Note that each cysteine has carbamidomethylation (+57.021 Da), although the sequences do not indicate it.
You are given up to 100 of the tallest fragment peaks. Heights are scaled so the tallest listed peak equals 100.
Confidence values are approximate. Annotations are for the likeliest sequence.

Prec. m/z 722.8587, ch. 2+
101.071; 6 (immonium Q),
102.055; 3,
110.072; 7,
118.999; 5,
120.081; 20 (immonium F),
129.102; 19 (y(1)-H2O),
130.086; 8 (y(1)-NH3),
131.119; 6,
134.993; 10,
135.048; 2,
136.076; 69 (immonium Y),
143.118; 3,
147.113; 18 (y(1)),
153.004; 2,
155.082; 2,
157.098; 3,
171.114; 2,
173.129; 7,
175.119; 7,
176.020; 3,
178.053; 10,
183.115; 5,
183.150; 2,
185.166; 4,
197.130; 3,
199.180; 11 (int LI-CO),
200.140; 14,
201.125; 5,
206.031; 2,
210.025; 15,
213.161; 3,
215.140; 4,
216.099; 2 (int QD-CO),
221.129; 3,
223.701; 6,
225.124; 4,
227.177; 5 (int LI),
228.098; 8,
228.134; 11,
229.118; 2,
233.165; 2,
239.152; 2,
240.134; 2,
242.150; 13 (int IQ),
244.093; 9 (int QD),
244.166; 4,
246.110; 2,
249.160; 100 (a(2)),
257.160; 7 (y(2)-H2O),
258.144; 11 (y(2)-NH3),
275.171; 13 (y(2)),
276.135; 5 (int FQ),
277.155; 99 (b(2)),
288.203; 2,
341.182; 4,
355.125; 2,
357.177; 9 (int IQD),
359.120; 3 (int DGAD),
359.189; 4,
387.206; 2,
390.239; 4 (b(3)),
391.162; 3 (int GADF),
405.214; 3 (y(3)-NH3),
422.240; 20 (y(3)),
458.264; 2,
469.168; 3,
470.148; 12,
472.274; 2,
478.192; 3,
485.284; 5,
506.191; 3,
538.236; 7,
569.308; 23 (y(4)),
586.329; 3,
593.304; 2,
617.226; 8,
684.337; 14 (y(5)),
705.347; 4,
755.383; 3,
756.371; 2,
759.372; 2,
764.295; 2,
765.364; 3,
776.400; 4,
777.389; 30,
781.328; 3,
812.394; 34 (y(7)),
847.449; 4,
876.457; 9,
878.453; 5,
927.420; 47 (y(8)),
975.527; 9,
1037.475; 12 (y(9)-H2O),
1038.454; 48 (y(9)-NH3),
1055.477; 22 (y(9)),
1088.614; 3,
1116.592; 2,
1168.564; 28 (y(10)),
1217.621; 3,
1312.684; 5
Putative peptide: YLIQDGADFFQK
Probability correct: 0.99
Theoretical neutral mass: 1443.7034 Da | Cleavages seen: 9 of 11 | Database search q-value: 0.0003 | From protein: Palmitoyltransferase AKR1 (AKR1, P39010) | Position in protein: 265-276 | Taxon: Saccharomyces cerevisiae | Neutral mass: 1443.703 Da

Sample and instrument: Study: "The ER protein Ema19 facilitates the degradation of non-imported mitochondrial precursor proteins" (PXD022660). Species listed for the study: Chlamydomonas reinhardtii and Saccharomyces cerevisiae. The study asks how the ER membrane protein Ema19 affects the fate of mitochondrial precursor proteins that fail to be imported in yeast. Recorded for this sample: material: cell lysate; medium: full medium with 2% glucose; extract: GFP-Trap co-immunoprecipitation, on-bead tryptic digest. The sample was digested using trypsin. The data come from Q Exactive HF. Peaks come from MaxQuant's processed lists, in which most multiply charged fragments are given as 1+.